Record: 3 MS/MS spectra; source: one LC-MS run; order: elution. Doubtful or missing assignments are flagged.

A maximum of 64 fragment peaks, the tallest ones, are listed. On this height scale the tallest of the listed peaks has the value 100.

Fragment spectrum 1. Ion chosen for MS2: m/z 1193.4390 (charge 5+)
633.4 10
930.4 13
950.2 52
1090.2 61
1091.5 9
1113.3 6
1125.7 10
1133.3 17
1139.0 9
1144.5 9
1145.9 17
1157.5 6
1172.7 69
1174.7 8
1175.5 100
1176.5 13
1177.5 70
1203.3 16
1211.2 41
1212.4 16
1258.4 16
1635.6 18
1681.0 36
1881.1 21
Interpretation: no reliable match

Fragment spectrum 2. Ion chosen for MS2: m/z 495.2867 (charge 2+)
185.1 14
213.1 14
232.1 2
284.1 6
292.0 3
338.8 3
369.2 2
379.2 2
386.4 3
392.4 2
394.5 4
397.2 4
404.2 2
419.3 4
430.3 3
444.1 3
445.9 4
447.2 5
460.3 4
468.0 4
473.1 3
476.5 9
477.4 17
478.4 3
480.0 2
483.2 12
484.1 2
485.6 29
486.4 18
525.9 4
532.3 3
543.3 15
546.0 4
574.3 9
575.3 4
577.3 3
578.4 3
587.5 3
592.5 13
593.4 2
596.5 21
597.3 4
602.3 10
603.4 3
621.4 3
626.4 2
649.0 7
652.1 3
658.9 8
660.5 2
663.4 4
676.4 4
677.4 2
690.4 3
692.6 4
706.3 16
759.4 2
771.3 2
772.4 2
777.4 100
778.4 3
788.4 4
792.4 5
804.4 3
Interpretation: unknown

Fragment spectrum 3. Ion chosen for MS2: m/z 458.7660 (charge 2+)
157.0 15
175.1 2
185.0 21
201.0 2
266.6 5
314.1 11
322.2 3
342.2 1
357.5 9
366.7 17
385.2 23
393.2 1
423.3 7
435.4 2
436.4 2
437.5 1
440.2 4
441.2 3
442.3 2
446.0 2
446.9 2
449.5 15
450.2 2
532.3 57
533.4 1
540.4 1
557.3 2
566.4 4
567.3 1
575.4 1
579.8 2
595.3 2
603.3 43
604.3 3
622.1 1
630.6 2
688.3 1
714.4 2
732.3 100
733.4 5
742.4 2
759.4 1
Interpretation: unknown

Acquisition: The digest was prepared with trypsin. These are CID spectra acquired on LTQ Orbitrap Velos. The fragment scans are low resolution (about ±0.5 m/z).